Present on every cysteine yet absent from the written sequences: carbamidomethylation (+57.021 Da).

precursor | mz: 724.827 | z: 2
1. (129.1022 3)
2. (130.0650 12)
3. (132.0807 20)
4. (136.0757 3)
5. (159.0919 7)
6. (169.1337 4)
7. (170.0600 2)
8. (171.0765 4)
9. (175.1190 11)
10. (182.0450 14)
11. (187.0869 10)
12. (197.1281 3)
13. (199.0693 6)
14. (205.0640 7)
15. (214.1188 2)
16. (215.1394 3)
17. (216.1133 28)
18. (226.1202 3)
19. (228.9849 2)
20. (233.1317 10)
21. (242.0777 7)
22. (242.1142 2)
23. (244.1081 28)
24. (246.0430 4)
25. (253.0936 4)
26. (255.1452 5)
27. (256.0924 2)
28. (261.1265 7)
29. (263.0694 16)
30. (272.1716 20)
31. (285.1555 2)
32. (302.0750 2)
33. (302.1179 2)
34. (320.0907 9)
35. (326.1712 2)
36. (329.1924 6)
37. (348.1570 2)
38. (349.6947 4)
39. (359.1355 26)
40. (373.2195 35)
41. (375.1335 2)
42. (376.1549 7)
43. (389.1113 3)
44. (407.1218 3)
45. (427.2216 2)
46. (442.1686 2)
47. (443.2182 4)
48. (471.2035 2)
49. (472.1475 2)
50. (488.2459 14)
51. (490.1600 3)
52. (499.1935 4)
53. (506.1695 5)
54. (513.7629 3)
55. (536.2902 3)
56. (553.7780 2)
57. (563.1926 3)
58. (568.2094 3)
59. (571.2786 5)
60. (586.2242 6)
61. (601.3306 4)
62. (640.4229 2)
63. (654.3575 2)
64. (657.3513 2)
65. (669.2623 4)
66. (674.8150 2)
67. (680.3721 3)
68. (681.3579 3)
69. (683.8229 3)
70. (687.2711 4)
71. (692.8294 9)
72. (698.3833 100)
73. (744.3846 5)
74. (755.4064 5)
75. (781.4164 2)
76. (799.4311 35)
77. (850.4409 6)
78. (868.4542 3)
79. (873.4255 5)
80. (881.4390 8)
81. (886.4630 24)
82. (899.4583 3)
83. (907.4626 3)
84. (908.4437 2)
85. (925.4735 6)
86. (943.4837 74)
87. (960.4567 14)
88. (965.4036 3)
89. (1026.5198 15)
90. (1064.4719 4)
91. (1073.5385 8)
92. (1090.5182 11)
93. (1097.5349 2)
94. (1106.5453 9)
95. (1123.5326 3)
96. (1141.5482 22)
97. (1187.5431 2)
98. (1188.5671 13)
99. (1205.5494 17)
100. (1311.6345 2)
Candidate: GWDM(+15.99)GSTPIDTPR
Confidence in the match: confident
Molecular formula: C61H93N17O22S
Calculated mass: 1447.6402 Da
Backbone bonds with an ion: 11 of 12
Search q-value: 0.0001
Peaks accounted for:
imm(W): 159.09
y1: 175.12
int M(+15.99)G: 205.06
a2: 216.11
b2: 244.11
y2-NH3: 255.15
int DM(+15.99): 263.07
y2: 272.17
int DM(+15.99)G: 320.09
int PID: 326.17
y6 2+: 349.69
b3: 359.14
y3: 373.22
int DM(+15.99)GS: 407.12
int TPID: 427.22
b4-CH4SO: 442.17
y4: 488.25
b5-CH4SO: 499.19
b4: 506.17
b5: 563.19
b6-CH4SO: 586.22
y5: 601.33
y6-H2O: 680.37
y6-NH3: 681.36
b7-CH4SO: 687.27
precursor-CH4SO 2+: 692.83
y6: 698.38
y7-H2O: 781.42
y7: 799.43
y8-H2O: 868.45
y8: 886.46
y9-H2O: 925.47
y9: 943.48
y10-CH4SO: 1026.52
y10: 1090.52
y11-CH4SO: 1141.55
y11-H2O: 1187.54
y11: 1205.55
Likely also present: M(+15.99)LDLSESTIHMR/2 at m/z 724.85, with b2 261.13, b3 376.15, y3 443.22, y5 657.35, y6 744.38, y7 873.43, y8 960.46, y9 1073.54, y10 1188.57

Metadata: Sample conditions: organism: Metallosphaera javensis; material: whole cells; treatment: none (host monoculture). Protein cleavage by trypsin. How were the spectra acquired? On Orbitrap Exploris 480, using HCD.